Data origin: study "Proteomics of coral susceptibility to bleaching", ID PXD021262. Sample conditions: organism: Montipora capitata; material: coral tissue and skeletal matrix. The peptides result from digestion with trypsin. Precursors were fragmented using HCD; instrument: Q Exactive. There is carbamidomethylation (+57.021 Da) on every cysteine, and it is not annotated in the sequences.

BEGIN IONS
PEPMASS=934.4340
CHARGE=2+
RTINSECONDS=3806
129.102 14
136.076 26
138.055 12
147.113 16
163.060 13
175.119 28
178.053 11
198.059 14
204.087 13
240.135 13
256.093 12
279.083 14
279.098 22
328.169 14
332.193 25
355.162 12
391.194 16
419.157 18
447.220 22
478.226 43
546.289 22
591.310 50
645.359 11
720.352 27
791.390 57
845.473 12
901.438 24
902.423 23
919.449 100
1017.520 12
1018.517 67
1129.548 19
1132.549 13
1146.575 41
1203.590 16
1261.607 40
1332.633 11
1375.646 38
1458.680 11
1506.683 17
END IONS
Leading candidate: YDGTVEADGDSLVVDGQK, probability 99%
Mods: none; Elemental formula: C78H122N20O33; Calculated monoisotopic mass: 1866.8483 Da; Error: +2.7 ppm; Explained intensity: 25%; Bonds covered: 11 of 17; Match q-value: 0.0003; Measured neutral mass: 1866.853 Da
Ions assigned: y1-H2O at 129.102, imm. Y at 136.076, y1 at 147.113, b2 at 279.098, y3 at 332.193, b4-H2O at 419.157, y4 at 447.220, y5 at 546.289, y6 at 645.359, y8 at 845.473, y10 at 1017.520, y11 at 1132.549, y12 at 1203.590, y13 at 1332.633